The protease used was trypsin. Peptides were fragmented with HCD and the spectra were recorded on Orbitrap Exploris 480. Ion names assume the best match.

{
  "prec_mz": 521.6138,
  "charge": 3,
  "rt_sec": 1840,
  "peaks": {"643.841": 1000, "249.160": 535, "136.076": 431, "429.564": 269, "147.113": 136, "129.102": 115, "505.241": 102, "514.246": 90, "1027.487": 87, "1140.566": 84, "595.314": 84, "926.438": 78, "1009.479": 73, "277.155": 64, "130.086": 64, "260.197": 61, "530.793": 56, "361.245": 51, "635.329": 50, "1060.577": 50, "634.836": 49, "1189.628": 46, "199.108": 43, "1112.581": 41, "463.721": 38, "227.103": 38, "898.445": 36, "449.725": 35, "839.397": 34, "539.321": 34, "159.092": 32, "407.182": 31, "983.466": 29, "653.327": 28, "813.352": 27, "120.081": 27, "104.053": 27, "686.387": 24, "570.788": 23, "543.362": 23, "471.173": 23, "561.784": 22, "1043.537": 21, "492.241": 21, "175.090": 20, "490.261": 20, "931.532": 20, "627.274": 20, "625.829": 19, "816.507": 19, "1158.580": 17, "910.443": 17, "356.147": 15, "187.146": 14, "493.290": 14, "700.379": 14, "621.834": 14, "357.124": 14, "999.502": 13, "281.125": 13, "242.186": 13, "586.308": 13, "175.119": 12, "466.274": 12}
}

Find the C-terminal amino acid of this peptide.
The residue is lysine (K).

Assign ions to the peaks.
129.102 -> y1-H2O | 130.086 -> y1-NH3 | 136.076 -> imm. Y | 147.113 -> y1 | 159.092 -> imm. W | 199.108 -> int PE-CO | 227.103 -> int PE | 242.186 -> y2-H2O | 249.160 -> a2 | 260.197 -> y2 | 277.155 -> b2 | 356.147 -> int PEE | 361.245 -> y3 | 429.564 -> y10+++ | 466.274 -> y7++ | 471.173 -> int PEED | 530.793 -> y8++ | 586.308 -> y9-H2O++ | 595.314 -> y9++ | 627.274 -> int PEEDR | 634.836 -> y10-H2O++ | 635.329 -> y10-NH3++ | 643.841 -> y10++ | 700.379 -> y11++ | 813.352 -> int PEEDRW | 816.507 -> y6 | 931.532 -> y7 | 1060.577 -> y8 | 1189.628 -> y9

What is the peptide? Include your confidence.
YIPEEDRWITLK
P(correct): 99%